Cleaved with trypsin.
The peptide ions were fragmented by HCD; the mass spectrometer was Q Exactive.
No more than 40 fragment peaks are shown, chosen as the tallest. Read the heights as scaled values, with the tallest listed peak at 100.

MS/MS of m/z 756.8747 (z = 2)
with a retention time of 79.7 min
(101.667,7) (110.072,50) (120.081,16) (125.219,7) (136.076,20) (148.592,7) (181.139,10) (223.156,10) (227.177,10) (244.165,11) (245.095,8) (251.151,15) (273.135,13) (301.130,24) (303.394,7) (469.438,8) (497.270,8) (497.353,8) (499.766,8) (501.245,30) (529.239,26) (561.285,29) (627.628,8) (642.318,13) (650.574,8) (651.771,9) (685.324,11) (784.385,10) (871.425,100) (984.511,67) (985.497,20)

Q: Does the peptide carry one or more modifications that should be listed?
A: Yes, record a heavy SILAC label on R12.

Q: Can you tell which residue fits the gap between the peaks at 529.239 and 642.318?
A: The gap is 113.079, which matches leucine or isoleucine (L/I), residue mass 113.084.

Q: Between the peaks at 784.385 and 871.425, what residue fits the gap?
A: The observed gap, 87.040, agrees with the residue mass of serine (S), 87.032.

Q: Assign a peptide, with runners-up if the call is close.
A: LDYHISVQNMMR(+6.02) [very strong, 99%]

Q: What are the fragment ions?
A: 181.139 y1, 685.324 y5, 784.385 y6, 871.425 y7, 984.511 y8, 561.285 y9++, 529.239 b4, 642.318 b5, 501.245 a4, 223.156 int(HI-CO), 251.151 int(HI), 273.135 int(YH-CO), 301.130 int(YH), 110.072 imm(H), 136.076 imm(Y)